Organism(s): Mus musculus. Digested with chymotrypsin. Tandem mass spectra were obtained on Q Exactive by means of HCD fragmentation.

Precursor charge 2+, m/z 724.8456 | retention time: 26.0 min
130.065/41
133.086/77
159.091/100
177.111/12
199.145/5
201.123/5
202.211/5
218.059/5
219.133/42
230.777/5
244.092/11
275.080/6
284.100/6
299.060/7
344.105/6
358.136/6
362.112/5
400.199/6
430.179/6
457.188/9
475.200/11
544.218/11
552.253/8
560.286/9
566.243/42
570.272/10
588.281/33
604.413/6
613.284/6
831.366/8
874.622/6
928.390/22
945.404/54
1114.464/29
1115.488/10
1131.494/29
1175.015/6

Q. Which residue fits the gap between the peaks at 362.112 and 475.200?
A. Observed difference: 113.088. Matching residue: leucine or isoleucine (L/I). Residue mass: 113.084.

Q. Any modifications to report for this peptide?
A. Yes, report carbamidomethylation on C1.

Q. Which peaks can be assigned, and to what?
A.
mz,ion
219.133,y2 +VT
218.059,b2 +C[+57.0215]G
275.080,b3 +G
362.112,b4 +S
475.200,b5 +L
588.281,b6 +I
831.366,b8 +NE
945.404,b9 +N
1131.494,b10 +W
201.123,y2-H2O
344.105,b4-H2O
457.188,b5-H2O
570.272,b6-H2O
928.390,b9-NH3
1114.464,b10-NH3
560.286,a6
199.145,internal VV
244.092,internal NE
358.136,internal NEN
400.199,internal NWV
544.218,internal NENW
159.091,immonium W

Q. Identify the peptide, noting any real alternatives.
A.
1) C[+57.0215]GGSLINENWVVT (99%)